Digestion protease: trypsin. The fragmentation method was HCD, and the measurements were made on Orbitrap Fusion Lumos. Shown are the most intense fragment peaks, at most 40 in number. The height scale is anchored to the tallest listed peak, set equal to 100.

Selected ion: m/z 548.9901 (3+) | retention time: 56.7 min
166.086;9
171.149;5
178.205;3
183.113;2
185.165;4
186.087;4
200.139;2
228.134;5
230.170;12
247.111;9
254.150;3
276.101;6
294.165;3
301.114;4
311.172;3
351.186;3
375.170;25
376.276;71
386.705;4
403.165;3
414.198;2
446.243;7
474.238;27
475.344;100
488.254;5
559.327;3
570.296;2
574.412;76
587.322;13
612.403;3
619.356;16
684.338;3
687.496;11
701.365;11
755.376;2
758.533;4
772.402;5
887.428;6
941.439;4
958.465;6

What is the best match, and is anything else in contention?
VM(+15.99)QVLNADAIVVK(+229.16)
P(correct): 99%

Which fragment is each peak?
376.276 (y1) | 475.344 (y2) | 574.412 (y3) | 687.496 (y4) | 758.533 (y5) | 247.111 (b2) | 375.170 (b3) | 474.238 (b4) | 587.322 (b5) | 701.365 (b6) | 772.402 (b7) | 887.428 (b8) | 958.465 (b9) | 183.113 (b2-CH4SO) | 311.172 (b3-CH4SO) | 570.296 (b5-NH3) | 684.338 (b6-NH3) | 755.376 (b7-NH3) | 941.439 (b9-NH3) | 446.243 (a4) | 559.327 (a5) | 186.087 (int. NA) | 200.139 (int. QV-CO) | 228.134 (int. QV) | 276.101 (int. M(+15.99)Q) | 301.114 (int. NAD) | 414.198 (int. LNAD) | 488.254 (int. M(+15.99)QVL) | 230.170 (tag ion)

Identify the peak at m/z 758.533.
That peak, m/z 758.533, is y5: the last 5 residues (AIVVK), charge 1+.

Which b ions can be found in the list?
b2, b3, b4, b5, b6, b7, b8 and b9.

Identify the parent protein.
Staphylococcal nuclease domain-containing protein 1 (Snd1, Q78PY7), residues 347 to 359.